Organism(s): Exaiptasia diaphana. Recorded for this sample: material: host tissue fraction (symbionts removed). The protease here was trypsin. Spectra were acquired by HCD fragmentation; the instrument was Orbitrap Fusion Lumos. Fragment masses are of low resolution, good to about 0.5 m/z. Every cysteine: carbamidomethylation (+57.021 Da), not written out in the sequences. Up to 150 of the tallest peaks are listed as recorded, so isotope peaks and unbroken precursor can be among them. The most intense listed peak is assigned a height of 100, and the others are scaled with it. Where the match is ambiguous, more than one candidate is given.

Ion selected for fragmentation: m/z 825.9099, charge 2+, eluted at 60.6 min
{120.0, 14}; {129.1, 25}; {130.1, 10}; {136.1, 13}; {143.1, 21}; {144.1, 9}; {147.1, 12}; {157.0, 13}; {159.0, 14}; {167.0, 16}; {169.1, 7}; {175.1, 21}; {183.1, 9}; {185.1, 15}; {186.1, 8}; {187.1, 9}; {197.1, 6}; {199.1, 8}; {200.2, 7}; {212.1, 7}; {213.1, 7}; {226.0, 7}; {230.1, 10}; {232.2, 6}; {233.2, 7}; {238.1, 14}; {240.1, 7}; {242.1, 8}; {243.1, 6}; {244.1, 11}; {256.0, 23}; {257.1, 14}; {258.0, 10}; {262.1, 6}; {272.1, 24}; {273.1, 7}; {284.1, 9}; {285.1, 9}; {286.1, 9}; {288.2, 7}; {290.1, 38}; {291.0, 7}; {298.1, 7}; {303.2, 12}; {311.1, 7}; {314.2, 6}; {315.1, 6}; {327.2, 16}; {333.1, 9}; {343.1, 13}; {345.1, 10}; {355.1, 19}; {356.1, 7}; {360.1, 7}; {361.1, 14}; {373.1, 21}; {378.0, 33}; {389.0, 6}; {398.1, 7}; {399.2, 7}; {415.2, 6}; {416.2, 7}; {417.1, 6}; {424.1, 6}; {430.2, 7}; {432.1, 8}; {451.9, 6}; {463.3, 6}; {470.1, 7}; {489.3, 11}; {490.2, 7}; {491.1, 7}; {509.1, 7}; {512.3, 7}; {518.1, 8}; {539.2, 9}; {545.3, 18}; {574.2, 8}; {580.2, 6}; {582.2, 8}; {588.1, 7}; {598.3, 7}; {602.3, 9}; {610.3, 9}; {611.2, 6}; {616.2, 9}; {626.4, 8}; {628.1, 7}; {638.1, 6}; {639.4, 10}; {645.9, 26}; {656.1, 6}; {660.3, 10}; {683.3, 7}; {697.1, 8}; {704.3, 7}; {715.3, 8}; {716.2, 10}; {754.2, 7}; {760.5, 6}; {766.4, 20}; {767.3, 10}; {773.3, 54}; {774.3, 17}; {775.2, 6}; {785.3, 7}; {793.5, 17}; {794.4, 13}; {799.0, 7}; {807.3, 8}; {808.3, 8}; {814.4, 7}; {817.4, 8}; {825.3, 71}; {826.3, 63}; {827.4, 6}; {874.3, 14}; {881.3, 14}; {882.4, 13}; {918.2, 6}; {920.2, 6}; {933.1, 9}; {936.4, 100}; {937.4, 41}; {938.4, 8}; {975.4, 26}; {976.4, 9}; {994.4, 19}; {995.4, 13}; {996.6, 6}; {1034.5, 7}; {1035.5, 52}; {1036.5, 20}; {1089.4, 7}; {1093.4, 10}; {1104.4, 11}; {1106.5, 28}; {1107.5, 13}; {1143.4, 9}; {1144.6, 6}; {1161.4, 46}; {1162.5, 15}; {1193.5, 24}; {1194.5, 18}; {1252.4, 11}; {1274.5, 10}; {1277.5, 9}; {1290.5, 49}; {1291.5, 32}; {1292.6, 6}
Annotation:
288.2,y2 +LR
489.3,y4 +SN
602.3,y5 +L
716.2,y6 +N
773.3,y7 +G
936.4,y8 +Y
1035.5,y9 +V
1106.5,y10 +A
1193.5,y11 +S
1290.5,y12 +P
645.9,y12++
290.1,b3 +SSD
361.1,b4 +A
616.2,b7 +PSA
715.3,b8 +V
343.1,b4-H2O
697.1,b8-H2O
262.1,a3
333.1,a4
588.1,a7
157.0,b2-H2O or y1-H2O
175.1,y1 or b2
136.1,Y immonium
774.3,y7 13C
937.4,y8 13C
1036.5,y9 13C
1107.5,y10 13C
1194.5,y11 13C
1291.5,y12 13C
Best candidate: SSDAPSAVYGNLSNLR
Probability correct: 0.99
Other possibilities: none
Calculated mass: 1649.8009 Da
Error: +2.6 ppm
From protein: protein-tyrosine-phosphatase (A0A913X3Y5)
Residues: 513-528